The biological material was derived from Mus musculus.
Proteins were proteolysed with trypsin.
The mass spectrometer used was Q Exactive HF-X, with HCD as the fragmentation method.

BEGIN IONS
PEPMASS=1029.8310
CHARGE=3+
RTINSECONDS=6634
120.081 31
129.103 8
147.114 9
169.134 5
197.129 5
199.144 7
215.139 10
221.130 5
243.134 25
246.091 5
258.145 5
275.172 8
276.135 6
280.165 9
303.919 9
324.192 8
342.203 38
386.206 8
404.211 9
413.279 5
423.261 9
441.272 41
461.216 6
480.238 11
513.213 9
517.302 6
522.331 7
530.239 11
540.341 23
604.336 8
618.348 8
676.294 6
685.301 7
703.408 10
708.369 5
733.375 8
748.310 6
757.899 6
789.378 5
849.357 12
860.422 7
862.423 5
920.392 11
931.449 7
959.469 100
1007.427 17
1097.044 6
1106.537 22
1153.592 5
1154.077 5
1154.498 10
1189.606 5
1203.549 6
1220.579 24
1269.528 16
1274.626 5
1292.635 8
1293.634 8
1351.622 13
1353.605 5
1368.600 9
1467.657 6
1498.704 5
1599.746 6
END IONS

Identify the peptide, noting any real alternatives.
- ELVVVYGTTENSPVTFMNFPEDTLEQK - 99%

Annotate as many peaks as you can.
120.08 [F immonium], 129.10 [y1-H2O], 147.11 [y1], 169.13 [int. PV-CO], 197.13 [int. PV], 199.14 [int. VV], 215.14 [a2], 243.13 [b2], 246.09 [int. MN], 258.15 [y2-NH3], 275.17 [y2], 324.19 [b3-H2O], 342.20 [b3], 386.21 [y3-H2O], 404.21 [y3], 413.28 [a4], 423.26 [b4-H2O], 441.27 [b4], 480.24 [y8 2+], 517.30 [y4], 522.33 [b5-H2O], 540.34 [b5], 618.35 [y5], 685.30 [int. PEDTLE], 703.41 [b6], 733.38 [y6], 862.42 [y7], 959.47 [y8], 1106.54 [y9], 1203.55 [y10-NH3], 1220.58 [y10], 1274.63 [b12-H2O], 1292.64 [b12], 1293.63 [b12 isotope], 1351.62 [y11], 1498.70 [y12], 1599.75 [y13]

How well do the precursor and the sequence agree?
The calculated value is m/z 1029.8338, and the resulting error is -2.7 ppm.

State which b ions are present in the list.
b2, b3, b4, b5, b6 and b12.